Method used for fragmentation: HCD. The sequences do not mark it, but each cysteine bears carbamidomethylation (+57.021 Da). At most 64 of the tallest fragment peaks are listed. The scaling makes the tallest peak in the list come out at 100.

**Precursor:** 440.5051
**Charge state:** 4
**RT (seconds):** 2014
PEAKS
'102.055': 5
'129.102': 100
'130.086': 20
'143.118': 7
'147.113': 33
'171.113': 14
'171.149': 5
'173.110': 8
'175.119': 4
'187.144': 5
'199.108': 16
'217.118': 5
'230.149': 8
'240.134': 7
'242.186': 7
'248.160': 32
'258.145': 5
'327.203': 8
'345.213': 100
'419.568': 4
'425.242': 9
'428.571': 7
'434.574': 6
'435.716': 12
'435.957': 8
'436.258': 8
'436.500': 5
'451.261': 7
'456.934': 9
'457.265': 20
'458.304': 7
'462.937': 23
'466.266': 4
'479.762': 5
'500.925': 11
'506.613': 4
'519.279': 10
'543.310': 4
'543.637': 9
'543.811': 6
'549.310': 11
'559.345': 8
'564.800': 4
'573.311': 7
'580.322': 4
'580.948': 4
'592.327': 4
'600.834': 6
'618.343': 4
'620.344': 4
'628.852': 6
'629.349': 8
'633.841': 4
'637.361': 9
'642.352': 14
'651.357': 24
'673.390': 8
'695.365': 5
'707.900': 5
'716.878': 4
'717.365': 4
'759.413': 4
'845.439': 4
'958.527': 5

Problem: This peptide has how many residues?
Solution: Residues: 15.

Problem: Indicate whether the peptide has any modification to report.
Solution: None to report.

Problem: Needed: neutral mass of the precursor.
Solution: A neutral mass of 1757.991 Da follows from (m/z − 1.00728) × 4.

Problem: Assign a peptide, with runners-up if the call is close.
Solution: LKKTETQEKNTLPTK (firm, 99%)

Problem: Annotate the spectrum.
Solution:
mz,ion
102.055,imm(E)
129.102,y1-H2O
130.086,y1-NH3
147.113,y1
171.113,internal PT-CO
173.110,y3^2
199.108,internal PT
230.149,y2-H2O
240.134,internal EK-H2O
242.186,b2
248.160,y2
258.145,internal EK
327.203,y3-H2O
345.213,y3
434.574,b11^3
458.304,y4
479.762,b8^2
506.613,y13^3
543.811,b9^2
549.310,y14^3
559.345,y5
580.322,y10^2
592.327,b10-NH3^2
600.834,b10^2
642.352,b11-H2O^2
651.357,b11^2
673.390,y6
695.365,y12^2
707.900,b12^2
759.413,y13^2
958.527,b8

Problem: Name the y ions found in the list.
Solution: y1, y2, y3, y4, y5, y6, y10, y12, y13 and y14.

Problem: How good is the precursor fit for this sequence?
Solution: The calculated value is m/z 440.5045, and the resulting error is +1.5 ppm.

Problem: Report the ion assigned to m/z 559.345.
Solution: The peak at m/z 559.345 comes from y5, that is, the last 5 residues (TLPTK), charge 1+.